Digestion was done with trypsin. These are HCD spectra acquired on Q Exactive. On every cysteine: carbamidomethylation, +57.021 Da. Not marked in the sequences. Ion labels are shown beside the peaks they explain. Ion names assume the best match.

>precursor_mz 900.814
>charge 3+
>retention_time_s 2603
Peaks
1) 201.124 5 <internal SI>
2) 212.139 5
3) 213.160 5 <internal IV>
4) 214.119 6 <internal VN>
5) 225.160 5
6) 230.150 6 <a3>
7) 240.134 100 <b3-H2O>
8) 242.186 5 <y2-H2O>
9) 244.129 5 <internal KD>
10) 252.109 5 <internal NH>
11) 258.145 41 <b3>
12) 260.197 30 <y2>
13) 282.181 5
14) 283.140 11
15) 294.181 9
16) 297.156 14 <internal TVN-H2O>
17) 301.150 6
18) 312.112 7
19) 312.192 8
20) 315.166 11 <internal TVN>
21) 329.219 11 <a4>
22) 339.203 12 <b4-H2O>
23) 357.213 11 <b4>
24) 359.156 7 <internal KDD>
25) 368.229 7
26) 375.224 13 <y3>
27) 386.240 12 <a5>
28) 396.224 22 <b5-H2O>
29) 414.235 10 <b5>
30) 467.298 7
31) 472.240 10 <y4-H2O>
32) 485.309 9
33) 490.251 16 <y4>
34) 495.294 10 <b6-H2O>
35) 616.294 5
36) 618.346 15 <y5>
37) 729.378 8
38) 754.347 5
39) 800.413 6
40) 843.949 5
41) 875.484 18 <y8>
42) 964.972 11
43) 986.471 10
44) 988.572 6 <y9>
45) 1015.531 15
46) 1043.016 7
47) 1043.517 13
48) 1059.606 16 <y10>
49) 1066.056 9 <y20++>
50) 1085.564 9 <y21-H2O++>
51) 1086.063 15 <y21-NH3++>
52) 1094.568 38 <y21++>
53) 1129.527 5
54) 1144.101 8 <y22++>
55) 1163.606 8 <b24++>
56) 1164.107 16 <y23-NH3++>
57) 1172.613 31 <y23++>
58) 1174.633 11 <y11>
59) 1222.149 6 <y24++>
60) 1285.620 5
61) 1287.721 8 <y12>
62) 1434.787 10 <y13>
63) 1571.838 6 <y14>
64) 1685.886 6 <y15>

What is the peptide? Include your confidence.
GSIVGVGTGSTVNHFIDALGSIKDDIK - firm, 99%